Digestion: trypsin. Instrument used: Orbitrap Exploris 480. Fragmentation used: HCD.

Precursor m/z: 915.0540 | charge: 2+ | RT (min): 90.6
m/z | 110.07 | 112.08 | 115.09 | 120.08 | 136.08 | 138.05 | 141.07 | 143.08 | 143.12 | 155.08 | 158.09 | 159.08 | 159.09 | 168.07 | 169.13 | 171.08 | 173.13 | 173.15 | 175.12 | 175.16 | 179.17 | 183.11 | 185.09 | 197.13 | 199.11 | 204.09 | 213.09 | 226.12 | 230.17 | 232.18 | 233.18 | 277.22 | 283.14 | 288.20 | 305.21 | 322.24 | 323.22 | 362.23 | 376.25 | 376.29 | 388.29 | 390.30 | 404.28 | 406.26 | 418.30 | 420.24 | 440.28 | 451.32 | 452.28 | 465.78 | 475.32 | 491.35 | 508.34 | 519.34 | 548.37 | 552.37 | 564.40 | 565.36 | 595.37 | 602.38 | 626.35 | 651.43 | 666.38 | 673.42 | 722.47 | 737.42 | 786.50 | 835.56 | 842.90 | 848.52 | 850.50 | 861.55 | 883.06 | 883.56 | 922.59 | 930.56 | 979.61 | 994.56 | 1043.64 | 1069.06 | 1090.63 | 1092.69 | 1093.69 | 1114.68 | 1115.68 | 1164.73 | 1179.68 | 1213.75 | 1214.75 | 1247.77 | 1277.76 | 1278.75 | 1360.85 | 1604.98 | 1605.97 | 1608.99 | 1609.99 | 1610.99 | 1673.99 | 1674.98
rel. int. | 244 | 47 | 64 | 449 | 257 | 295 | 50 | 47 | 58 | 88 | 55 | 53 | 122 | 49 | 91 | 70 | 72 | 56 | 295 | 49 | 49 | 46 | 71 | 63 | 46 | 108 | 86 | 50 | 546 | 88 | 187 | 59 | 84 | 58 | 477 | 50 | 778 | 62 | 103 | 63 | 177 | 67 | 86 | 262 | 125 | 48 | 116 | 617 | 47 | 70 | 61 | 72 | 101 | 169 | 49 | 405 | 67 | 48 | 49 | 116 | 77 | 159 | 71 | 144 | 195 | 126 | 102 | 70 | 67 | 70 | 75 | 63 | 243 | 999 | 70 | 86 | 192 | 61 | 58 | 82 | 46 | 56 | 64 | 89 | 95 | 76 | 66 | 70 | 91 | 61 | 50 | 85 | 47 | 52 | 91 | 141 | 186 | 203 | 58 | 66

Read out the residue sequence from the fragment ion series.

Precursor record: m/z 915.0540 | charge 2+ | neutral mass 1828.093 Da.

Reading the y ions from the C-terminus, with water plus a proton (19.018) as the start:
y1 451.32: +432.30 = K(+304.21)
y2 552.37: +101.05 = T
y3 651.43: +99.06 = V
y4 722.47: +71.04 = A
y5 835.56: +113.09 = L/I
y6 922.59: +87.03 = S
y7 979.61: +57.02 = G
y8 1092.69: +113.08 = L/I
Last y -> MH+ (whole peptide): 736.41 = residues left unassigned

b ladder from the N-terminus, baseline proton = 1.007:
b1 406.26: +405.25 = T with the terminal +304.21
b2 519.34: +113.08 = L/I
b3 666.38: +147.04 = M(+15.99)
b4 737.42: +71.04 = A
b5 850.50: +113.08 = L/I
b7 994.56: +144.06 = a gap that fits G + S (order open)

Matched peptide: [TMTpro]-TLM[Oxidation]ALGSLAVTK[TMTpro]. Calculated mass: 1828.099 Da. The mass differences alone cannot distinguish L from I.

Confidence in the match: confident, 99%
Marked peaks: 451.32: y1 | 552.37: y2 | 651.43: y3 | 722.47: y4 | 835.56: y5 | 922.59: y6 | 979.61: y7 | 1092.69: y8 | 406.26: b1 | 519.34: b2 | 666.38: b3 | 737.42: b4 | 850.50: b5 | 994.56: b7 | 602.38: b3-CH4SO | 673.42: b4-CH4SO | 786.50: b5-CH4SO | 930.56: b7-CH4SO | 1043.64: b8-CH4SO | 1114.68: b9-CH4SO | 1213.75: b10-CH4SO | 491.35: a2 | 883.06: p-CH4SO++ | 305.21: tag ion | 1093.69: y8 13C | 1115.68: b9-CH4SO 13C | 1214.75: b10-CH4SO 13C